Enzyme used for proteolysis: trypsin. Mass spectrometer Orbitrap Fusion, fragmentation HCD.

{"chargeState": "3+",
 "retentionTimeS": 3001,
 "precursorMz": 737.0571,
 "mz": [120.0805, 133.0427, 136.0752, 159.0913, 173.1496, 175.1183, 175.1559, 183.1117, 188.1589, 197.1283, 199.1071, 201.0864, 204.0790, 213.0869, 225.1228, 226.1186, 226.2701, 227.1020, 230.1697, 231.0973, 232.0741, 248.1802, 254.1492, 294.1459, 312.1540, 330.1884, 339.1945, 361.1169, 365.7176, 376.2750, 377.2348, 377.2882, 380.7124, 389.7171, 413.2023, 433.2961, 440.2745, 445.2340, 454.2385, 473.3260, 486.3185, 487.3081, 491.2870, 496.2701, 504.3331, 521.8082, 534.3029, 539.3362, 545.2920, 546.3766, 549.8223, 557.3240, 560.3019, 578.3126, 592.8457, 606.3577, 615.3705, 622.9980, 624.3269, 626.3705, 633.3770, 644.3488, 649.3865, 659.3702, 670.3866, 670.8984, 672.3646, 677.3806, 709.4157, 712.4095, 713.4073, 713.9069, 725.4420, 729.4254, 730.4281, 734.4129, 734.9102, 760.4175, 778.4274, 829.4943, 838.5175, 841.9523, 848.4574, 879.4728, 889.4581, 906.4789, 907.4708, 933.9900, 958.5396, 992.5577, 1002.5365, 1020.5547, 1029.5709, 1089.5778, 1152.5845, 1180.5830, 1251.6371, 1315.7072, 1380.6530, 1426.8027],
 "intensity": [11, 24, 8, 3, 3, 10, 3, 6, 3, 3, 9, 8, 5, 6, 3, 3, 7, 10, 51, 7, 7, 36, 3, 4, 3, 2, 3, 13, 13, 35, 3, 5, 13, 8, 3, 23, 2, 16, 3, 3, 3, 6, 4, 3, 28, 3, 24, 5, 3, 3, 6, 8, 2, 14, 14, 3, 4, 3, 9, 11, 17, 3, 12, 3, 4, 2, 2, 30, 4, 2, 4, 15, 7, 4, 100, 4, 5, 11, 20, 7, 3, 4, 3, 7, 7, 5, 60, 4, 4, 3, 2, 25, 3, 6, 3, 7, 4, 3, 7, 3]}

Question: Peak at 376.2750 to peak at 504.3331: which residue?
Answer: The residue matching the gap of 128.0581 is glutamine (Q), residue mass 128.0586.

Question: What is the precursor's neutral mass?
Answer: Computed: 2208.149 Da. Method: (m/z − 1.00728) × 3.

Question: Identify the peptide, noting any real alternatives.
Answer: [TMT6plex]-FNSVTELC[Carbamidomethyl]AEVPEQK[TMT6plex], almost certain

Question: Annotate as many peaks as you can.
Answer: 120.0805 [F immonium], 133.0427 [C(cam) immonium], 197.1283 [internal-VP], 199.1071 [internal-PE-CO], 201.0864 [internal-AE], 204.0790 [internal-C[Carbamidomethyl]A-CO], 213.0869 [internal-TE-H2O], 227.1020 [internal-PE], 230.1697 [tag ion], 231.0973 [internal-TE], 232.0741 [internal-C[Carbamidomethyl]A], 361.1169 [internal-C[Carbamidomethyl]AE], 365.7176 [y_4^2+], 376.2750 [y_1], 377.2348 [b_1], 487.3081 [y_2-NH3], 504.3331 [y_2], 560.3019 [b_3-H2O], 578.3126 [b_3], 615.3705 [y_3-H2O], 633.3770 [y_3], 649.3865 [a_4], 659.3702 [b_4-H2O], 677.3806 [b_4], 713.4073 [y_4-NH3], 730.4281 [y_4], 760.4175 [b_5-H2O], 778.4274 [b_5], 829.4943 [y_5], 879.4728 [a_6], 889.4581 [b_6-H2O], 907.4708 [b_6], 958.5396 [y_6], 992.5577 [a_7], 1002.5365 [b_7-H2O], 1020.5547 [b_7], 1029.5709 [y_7], 1152.5845 [a_8], 1180.5830 [b_8], 1380.6530 [b_10]